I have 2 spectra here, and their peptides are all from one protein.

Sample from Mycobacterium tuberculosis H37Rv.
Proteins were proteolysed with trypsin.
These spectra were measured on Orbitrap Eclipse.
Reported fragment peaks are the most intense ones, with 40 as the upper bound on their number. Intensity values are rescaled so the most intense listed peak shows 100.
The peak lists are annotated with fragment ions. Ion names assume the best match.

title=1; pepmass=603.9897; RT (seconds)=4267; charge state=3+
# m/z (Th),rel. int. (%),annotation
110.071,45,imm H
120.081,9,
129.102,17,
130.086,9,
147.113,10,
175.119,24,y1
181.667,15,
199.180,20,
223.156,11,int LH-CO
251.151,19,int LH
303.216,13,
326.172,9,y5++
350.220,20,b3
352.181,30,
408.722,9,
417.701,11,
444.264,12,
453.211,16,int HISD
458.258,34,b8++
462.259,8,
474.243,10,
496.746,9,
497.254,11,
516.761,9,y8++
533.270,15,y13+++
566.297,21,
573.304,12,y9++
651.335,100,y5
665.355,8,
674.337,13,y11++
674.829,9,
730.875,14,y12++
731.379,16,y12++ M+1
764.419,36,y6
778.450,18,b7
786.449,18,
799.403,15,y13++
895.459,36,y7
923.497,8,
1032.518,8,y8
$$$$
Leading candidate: VLHISDLHMLPNQHR (0.99)

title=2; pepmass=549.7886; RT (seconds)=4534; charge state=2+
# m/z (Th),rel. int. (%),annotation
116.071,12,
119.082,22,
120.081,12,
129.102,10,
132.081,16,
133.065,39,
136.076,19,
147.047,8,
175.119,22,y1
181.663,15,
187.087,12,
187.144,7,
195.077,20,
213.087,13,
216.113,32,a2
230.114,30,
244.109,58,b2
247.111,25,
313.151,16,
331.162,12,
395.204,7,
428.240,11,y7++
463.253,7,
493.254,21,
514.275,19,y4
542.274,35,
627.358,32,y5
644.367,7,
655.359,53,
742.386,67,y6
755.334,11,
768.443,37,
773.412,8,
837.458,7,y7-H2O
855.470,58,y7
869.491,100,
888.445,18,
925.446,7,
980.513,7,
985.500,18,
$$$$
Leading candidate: GWLDLTHTR (0.99)

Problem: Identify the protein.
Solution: Conserved protein (Rv3683, I6X827).

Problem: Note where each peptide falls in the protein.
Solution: VLHISDLHMLPNQHR (53-67), GWLDLTHTR (157-165).

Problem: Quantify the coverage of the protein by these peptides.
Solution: Covered: 24 of 319 residues = 8%.